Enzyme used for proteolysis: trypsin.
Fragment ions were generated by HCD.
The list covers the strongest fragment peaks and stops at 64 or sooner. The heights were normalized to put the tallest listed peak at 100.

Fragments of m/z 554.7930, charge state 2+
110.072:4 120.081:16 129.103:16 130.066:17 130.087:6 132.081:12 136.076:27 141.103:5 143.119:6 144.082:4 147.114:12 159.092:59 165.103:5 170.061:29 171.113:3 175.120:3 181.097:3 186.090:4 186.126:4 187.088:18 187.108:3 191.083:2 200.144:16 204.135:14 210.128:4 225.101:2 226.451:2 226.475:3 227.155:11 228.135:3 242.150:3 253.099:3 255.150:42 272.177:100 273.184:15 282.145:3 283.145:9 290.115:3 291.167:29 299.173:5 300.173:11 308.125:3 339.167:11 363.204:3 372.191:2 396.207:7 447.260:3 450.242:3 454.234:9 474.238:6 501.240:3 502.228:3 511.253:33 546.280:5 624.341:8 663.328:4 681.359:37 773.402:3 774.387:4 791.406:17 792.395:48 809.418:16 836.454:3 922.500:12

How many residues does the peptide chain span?
Length: 10 residues.

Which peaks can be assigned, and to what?
  147.114 y(1) +K
  204.135 y(2) +G
  291.167 y(3) +S
  454.234 y(4) +Y
  511.253 y(5) +G
  624.341 y(6) +I
  681.359 y(7) +G
  809.418 y(8) +Q
  922.500 y(9) +I
  300.173 b(2) +WI
  129.103 y(1)-H2O
  130.087 y(1)-NH3
  186.126 y(2)-H2O
  187.108 y(2)-NH3
  791.406 y(8)-H2O
  792.395 y(8)-NH3
  396.207 y(8)-H2O++
  272.177 a(2)
  546.280 p-NH3++
  143.119 internal-GI-CO
  171.113 internal-GI
  186.090 internal-QG
  228.135 internal-GIG
  242.150 internal-IQ
  290.115 internal-GYS-H2O
  299.173 internal-IQG
  308.125 internal-GYS
  136.076 immonium Y
  159.092 immonium W

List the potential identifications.
  WIQGIGYSGK | 99%

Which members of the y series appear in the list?
y1, y2, y3, y4, y5, y6, y7, y8 and y9.

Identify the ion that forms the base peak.
The peak at m/z 272.177 is a(2): the first 2 residues (WI), charge 1+, minus CO.

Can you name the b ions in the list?
b2.